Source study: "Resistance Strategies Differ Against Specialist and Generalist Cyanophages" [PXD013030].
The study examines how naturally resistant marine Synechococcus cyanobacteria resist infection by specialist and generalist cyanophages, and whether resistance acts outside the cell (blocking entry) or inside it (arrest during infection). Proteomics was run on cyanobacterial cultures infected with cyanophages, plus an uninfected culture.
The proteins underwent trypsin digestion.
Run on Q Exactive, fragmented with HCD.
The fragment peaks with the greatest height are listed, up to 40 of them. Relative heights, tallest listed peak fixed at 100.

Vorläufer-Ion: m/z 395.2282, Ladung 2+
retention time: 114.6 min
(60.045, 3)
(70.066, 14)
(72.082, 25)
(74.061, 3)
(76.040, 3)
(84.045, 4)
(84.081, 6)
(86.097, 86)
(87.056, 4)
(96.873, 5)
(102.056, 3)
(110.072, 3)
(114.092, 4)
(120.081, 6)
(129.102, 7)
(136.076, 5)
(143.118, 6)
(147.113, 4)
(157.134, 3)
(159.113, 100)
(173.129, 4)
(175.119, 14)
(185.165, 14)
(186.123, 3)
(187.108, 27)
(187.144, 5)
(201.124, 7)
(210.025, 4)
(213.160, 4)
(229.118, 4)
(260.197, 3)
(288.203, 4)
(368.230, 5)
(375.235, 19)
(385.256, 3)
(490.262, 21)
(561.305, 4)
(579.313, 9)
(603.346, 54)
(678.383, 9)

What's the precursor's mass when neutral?
788.442 Da, from (m/z − 1.00728) × 2.

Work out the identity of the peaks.
y1 = 175.119, y2 = 288.203, y3 = 375.235, y4 = 490.262, y5 = 603.346, b2 = 187.108, a1 = 60.045, a2 = 159.113, internal SL-CO = 173.129, internal VL-CO = 185.165, internal SL = 201.124, internal VL = 213.160, internal LD = 229.118, Imm-V = 72.082, Imm-L/I = 86.097

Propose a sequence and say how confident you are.
SVLDSLR, near certain